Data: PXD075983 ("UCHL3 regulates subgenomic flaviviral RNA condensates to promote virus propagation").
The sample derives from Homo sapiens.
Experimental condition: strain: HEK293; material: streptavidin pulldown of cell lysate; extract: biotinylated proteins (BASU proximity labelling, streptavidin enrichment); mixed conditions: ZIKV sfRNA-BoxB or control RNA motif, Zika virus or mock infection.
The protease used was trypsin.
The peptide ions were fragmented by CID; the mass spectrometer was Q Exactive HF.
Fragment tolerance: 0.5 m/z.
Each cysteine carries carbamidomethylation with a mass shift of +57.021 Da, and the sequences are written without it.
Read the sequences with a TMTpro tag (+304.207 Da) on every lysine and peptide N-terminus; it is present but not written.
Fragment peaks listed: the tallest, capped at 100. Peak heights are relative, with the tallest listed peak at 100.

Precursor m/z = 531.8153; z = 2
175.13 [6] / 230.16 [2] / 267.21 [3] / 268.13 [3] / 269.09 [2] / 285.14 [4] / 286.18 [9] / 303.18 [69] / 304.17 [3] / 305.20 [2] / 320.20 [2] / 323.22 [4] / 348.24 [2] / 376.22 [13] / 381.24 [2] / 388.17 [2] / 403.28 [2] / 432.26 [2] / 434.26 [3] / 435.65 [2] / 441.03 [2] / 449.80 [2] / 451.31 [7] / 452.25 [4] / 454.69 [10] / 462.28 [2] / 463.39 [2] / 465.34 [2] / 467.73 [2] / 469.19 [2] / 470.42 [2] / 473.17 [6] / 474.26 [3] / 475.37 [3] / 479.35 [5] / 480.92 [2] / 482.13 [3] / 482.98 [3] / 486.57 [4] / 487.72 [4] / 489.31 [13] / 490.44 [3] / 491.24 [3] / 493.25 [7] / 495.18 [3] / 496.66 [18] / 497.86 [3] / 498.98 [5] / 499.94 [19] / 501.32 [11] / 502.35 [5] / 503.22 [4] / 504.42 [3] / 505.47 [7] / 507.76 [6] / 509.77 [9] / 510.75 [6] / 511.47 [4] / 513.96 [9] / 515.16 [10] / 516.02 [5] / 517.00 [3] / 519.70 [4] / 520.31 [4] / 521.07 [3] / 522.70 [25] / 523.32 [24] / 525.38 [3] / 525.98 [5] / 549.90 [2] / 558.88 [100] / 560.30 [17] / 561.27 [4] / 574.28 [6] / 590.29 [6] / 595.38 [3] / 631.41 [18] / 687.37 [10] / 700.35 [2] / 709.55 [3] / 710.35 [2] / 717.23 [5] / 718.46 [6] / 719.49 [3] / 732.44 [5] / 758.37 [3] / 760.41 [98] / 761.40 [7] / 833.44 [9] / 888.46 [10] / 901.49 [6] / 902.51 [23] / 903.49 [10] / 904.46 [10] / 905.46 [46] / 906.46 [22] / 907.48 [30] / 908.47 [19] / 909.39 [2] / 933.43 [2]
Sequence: AIAAEQR (prob. 98%)
PTMs: only the fixed ones
Molecular formula: C39[13C]7H80N12[15N]2O14
Monoisotopic mass: 1061.6154 Da
Precursor mass error: +0.6 ppm
Share of listed intensity explained: 34%
Cleavages seen: 6 of 6
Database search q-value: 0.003
Protein's organism: Homo sapiens
Precursor neutral mass: 1061.616 Da
Fragment assignments:
175.13	y1
285.14	y2-H2O
286.18	y2-NH3
303.18	y2
348.24	a1
376.22	b1
432.26	y3
489.31	b2
490.44	b2 isotope
522.70	precursor-H2O^2+
560.30	b3
561.27	b3 isotope
574.28	y5
631.41	b4
687.37	y6
760.41	b5
761.40	b5 isotope
888.46	b6